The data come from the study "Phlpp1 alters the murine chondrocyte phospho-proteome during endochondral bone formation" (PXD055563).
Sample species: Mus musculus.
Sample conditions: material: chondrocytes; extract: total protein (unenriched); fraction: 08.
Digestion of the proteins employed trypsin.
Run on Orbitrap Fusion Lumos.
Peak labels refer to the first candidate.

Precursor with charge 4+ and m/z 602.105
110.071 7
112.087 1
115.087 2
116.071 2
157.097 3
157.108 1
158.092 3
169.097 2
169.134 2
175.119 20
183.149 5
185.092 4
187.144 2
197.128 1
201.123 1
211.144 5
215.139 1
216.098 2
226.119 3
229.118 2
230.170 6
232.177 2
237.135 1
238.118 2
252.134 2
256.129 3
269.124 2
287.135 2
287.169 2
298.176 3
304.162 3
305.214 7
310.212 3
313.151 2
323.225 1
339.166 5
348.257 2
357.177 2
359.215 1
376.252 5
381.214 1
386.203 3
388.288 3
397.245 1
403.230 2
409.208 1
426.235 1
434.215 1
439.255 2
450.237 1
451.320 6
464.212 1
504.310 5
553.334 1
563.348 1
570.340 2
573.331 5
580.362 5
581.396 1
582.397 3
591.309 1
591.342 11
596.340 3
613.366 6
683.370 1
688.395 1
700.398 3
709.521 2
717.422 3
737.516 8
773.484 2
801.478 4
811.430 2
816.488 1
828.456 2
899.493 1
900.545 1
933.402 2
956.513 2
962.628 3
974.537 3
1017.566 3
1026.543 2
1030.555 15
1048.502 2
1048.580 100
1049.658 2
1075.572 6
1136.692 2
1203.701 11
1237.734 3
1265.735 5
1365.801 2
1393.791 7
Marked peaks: 110.071 immonium H | 305.214 intact tag | 359.215 y_3(2+) | 451.320 y_1 | 580.362 y_2 | 688.395 b_7-18(2+) | 700.398 y_3-17 | 709.521 a_1 | 717.422 y_3 | 737.516 b_1 | 816.488 y_4 | 962.628 b_3 | 1049.658 b_4 | 1136.692 b_5 | 1237.734 a_6 | 1265.735 b_6 | 1365.801 a_7 | 1393.791 b_7
Peptide call: (tmtpro)-K(tmtpro)PQSSEQPVVHEK(tmtpro)
Probability correct: 90%
Chemical formula: C88[13C]21H180N22[15N]6O31 | Cleavages seen: 10 of 12 | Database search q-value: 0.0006 | Stretches of unproven order: P2-Q3, P8-V9